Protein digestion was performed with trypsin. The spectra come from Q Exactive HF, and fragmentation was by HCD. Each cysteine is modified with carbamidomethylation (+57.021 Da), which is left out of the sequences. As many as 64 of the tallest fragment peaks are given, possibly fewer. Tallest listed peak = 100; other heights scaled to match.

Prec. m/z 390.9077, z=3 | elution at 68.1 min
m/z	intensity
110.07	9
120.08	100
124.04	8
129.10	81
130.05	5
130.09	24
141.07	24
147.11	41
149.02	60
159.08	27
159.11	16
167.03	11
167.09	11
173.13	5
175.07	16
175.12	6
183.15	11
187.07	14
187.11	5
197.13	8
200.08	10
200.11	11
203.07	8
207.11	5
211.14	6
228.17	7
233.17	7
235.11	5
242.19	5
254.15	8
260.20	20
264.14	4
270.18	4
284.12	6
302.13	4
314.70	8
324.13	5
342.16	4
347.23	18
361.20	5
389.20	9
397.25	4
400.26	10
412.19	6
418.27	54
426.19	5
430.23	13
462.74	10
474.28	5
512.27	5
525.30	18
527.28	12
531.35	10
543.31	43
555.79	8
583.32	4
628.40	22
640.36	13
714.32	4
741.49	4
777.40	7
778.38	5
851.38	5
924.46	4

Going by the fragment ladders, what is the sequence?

Precursor at m/z 390.9077 and 3+, hence neutral mass 1169.701 Da.

y series | from C-terminus | start H2O + H+ (19.018):
y1 147.11: +128.09 = K
y2 260.20: +113.09 = L/I
y3 347.23: +87.03 = S
y4 418.27: +71.04 = A
y5 531.35: +113.08 = L/I
y6 628.40: +97.05 = P
y7 741.49: +113.09 = L/I
Taking the last y ion from MH+ leaves 429.22 = an unresolved gap

b ions in order from the N-terminus, measured from a proton (1.007):
b2 203.07: +202.06 = a mass that would fit A + M, or D + S
b3 302.13: +99.06 = V
b4 430.23: +128.10 = K
b5 543.31: +113.08 = L/I
b6 640.36: +97.05 = P

Sequence with mass gaps: [202.06 Da]VKLPLASLK. Mass does not tell L from I, so L stands for either.

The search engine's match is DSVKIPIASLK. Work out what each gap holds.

202.06 Da is DS, whose residues add up to 202.059.
Peptide mass: 1169.702 Da (calculated).

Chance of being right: 0.99
Peaks accounted for: 147.11: y1+ | 260.20: y2+ | 347.23: y3+ | 418.27: y4+ | 531.35: y5+ | 628.40: y6+ | 314.70: y6++ | 741.49: y7+ | 203.07: b2+ | 302.13: b3+ | 430.23: b4+ | 543.31: b5+ | 640.36: b6+ | 129.10: y1-H2O+ | 130.09: y1-NH3+ | 242.19: y2-H2O+ | 400.26: y4-H2O+ | 284.12: b3-H2O+ | 525.30: b5-H2O+ | 175.07: a2+